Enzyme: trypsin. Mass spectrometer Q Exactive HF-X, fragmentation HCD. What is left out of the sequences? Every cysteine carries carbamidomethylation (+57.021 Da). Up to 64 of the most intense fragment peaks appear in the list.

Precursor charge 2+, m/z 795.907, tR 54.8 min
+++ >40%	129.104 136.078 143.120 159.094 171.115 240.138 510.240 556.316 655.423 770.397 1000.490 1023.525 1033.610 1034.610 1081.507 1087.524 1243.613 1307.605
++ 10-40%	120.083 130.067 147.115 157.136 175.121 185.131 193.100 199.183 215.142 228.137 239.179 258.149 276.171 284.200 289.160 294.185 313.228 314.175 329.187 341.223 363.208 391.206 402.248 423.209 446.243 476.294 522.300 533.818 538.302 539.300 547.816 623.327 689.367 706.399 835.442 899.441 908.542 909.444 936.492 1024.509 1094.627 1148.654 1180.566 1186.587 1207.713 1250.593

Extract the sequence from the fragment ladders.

Since the precursor at m/z 795.907 has charge 2+, its neutral mass is 1589.799 Da.

y ions in order from the C-terminus, measured from water plus a proton (19.018):
y1 175.121: +156.103 = R
y2 276.171: +101.050 = T
y3 423.209: +147.038 = M(+15.99)
y4 510.240: +87.031 = S
y5 623.327: +113.087 = L/I
y6 770.397: +147.070 = F
y7 899.441: +129.044 = E
y8 1000.490: +101.049 = T
y9 1087.524: +87.034 = S
y10 1250.593: +163.069 = Y
y11 1307.605: +57.012 = G
Mass difference, last y ion to MH+: 283.20 = an unread stretch

In the b series, reading runs from the N-terminus and begins at a proton (1.007):
b2 171.115: +170.108 = a gap consistent with A + V, or G + L/I
b3 284.200: +113.085 = L/I
b4 341.223: +57.023 = G

Together the steps give [170.108]LGYSTEFLSM[Oxidation]TR, with each open stretch written as its mass. L stands for leucine or isoleucine, which have the same mass.

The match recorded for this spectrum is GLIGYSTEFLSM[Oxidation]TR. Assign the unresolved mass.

170.108 Da is GL, whose residues add up to 170.106.
Its calculated mass is 1589.776 Da, and the precursor gives 1589.799.

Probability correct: 0.99
What each peak is:
F immonium: 120.083
Y immonium: 136.078
a2+: 143.120
b2+: 171.115
y1+: 175.121
y2+: 276.171
b3+: 284.200
a4+: 313.228
b4+: 341.223
y3+: 423.209
y4-CH4SO+: 446.243
y4+: 510.240
y5+: 623.327
y6-CH4SO+: 706.399
y6+: 770.397
y7-CH4SO+: 835.442
y7+: 899.441
y8-CH4SO+: 936.492
y8+: 1000.490
y9-CH4SO+: 1023.525
y9+: 1087.524
y10-CH4SO+: 1186.587
y11-CH4SO+: 1243.613
y10+: 1250.593
y11+: 1307.605